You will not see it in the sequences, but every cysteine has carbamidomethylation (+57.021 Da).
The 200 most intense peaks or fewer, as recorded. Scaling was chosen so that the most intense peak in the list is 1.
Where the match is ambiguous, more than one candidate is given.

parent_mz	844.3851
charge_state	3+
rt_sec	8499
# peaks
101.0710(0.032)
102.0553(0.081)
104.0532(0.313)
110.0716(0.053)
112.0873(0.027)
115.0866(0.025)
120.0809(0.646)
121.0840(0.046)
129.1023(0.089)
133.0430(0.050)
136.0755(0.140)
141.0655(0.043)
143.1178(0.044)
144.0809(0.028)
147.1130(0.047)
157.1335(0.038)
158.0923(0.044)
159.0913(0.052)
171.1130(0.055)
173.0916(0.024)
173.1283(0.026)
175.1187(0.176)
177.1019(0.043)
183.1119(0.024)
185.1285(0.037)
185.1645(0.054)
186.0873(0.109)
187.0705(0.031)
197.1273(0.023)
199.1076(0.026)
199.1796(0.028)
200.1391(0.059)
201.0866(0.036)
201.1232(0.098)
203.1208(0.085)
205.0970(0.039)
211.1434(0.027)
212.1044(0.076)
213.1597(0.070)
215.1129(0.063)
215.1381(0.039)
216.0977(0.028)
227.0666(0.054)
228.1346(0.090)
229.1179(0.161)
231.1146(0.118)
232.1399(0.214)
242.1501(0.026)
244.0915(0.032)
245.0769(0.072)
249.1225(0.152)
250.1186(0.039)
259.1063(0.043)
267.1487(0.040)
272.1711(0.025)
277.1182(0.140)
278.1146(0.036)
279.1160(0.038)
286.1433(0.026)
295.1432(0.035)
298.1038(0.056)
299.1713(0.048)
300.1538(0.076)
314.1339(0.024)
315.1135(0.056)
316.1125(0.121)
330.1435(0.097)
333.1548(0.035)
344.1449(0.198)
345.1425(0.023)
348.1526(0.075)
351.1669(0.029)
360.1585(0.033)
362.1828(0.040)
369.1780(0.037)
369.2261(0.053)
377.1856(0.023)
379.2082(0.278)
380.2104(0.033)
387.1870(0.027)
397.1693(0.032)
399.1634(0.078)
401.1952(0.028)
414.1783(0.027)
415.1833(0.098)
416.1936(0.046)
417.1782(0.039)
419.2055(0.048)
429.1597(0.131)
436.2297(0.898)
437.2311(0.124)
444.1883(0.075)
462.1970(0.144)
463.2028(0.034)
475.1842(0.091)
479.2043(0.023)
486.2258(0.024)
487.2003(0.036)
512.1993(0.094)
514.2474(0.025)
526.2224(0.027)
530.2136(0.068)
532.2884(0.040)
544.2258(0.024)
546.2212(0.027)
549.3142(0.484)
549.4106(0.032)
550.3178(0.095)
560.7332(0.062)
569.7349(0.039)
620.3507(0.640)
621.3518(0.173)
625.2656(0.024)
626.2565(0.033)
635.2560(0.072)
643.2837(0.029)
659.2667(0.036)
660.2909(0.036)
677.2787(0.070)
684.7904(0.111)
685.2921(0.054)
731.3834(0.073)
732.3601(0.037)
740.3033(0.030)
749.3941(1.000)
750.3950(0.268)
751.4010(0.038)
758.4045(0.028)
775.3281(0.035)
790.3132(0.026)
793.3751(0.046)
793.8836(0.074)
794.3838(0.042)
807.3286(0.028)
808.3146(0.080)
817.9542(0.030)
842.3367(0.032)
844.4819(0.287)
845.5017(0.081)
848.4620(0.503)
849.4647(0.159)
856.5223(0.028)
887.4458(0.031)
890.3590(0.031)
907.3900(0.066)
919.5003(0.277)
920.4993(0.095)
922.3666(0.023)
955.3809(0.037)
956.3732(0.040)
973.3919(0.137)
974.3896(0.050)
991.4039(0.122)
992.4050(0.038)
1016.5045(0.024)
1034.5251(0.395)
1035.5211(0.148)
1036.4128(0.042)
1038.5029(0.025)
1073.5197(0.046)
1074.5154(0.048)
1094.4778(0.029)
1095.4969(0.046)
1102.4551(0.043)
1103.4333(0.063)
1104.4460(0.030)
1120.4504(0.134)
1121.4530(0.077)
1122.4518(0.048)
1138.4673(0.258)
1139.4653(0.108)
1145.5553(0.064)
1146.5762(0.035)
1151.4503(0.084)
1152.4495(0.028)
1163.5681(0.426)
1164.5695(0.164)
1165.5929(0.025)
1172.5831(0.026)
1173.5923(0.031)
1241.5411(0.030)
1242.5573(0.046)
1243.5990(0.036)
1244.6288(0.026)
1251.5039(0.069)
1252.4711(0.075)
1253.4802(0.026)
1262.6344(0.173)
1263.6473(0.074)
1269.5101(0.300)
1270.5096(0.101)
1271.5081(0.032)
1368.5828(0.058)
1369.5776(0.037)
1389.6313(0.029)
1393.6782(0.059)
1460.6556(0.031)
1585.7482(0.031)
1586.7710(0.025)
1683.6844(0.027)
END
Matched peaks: 175.1187 is y1, 232.1399 is y2, 379.2082 is y3, 436.2297 is y4, 549.3142 is y5, 620.3507 is y6, 749.3941 is y7, 848.4620 is y8, 919.5003 is y9, 1034.5251 is y10, 1163.5681 is y11, 1262.6344 is y12, 1393.6782 is y13, 277.1182 is b2, 348.1526 is b3, 462.1970 is b4, 775.3281 is b7, 890.3590 is b8, 991.4039 is b9, 1138.4673 is b10, 1269.5101 is b11, 1368.5828 is b12, 1683.6844 is b15, 158.0923 is y1-NH3, 215.1129 is y2-NH3, 362.1828 is y3-NH3, 419.2055 is y4-NH3, 532.2884 is y5-NH3, 731.3834 is y7-H2O, 732.3601 is y7-NH3, 1145.5553 is y11-H2O, 1244.6288 is y12-H2O, 259.1063 is b2-H2O, 330.1435 is b3-H2O, 444.1883 is b4-H2O, 973.3919 is b9-H2O, 1120.4504 is b10-H2O, 1251.5039 is b11-H2O, 1252.4711 is b11-NH3, 102.0553 is a1, 249.1225 is a2, 143.1178 is int AV-CO, 157.1335 is int AI-CO, 171.1130 is int AV, 173.0916 is int EA-CO, 177.1019 is int GF-CO, 185.1285 is int AI, 186.0873 is int AN, 187.0705 is int DA, 199.1076 is int PT, 201.0866 is int EA, 201.1232 is int VE-CO, 203.1208 is int MV-CO, 205.0970 is int GF, 212.1044 is int NP, 227.0666 is int ED-H2O, 229.1179 is int VE, 231.1146 is int MV, 242.1501 is int AIG, 245.0769 is int ED, 279.1160 is int FM, 298.1038 is int EDA-H2O, 300.1538 is int AVE, 314.1339 is int PTD, 316.1125 is int EDA, 333.1548 is int FAN, 344.1449 is int VED, 360.1585 is int MVE, 415.1833 is int VEDA, 429.1597 is int PTDD, 475.1842 is int MVED, 677.2787 is int PTDDTF, 104.0532 is immonium M, 112.0873 is immonium R-NH3, 120.0809 is immonium F, 121.0840 is immonium F M+1, 380.2104 is y3 M+1, 437.2311 is y4 M+1, 463.2028 is b4 M+1, 550.3178 is y5 M+1, 621.3518 is y6 M+1, 750.3950 is y7 M+1, 751.4010 is y7 M+2, 849.4647 is y8 M+1, 920.4993 is y9 M+1, 974.3896 is b9-H2O M+1, 992.4050 is b9 M+1, 1035.5211 is y10 M+1, 1121.4530 is b10-H2O M+1, 1122.4518 is b10-H2O M+2, 1139.4653 is b10 M+1, 1164.5695 is y11 M+1, 1253.4802 is b11-NH3 M+1, 1263.6473 is y12 M+1, 1270.5096 is b11 M+1, 1271.5081 is b11 M+2, 1369.5776 is b12 M+1
Candidates:
1. EFANPTDDTFMVEDAVEAIGFGR (99%)
PTMs: none
Chemical formula: C111H163N27O39S
Calculated mass: 2530.1322 Da
Precursor error: +0.5 ppm
Matched intensity: 74%
Backbone bonds with an ion: 19 of 22
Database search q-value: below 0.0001
Protein's organism: Mus musculus
Neutral mass: 2530.133 Da

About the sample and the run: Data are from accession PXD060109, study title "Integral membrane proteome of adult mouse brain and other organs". This one is from Mus musculus. Sample conditions: genotype: wild type; material: forebrain; extract: integral membrane fraction (carbonate-extracted); time: adult. Proteins were subjected to digestion with trypsin.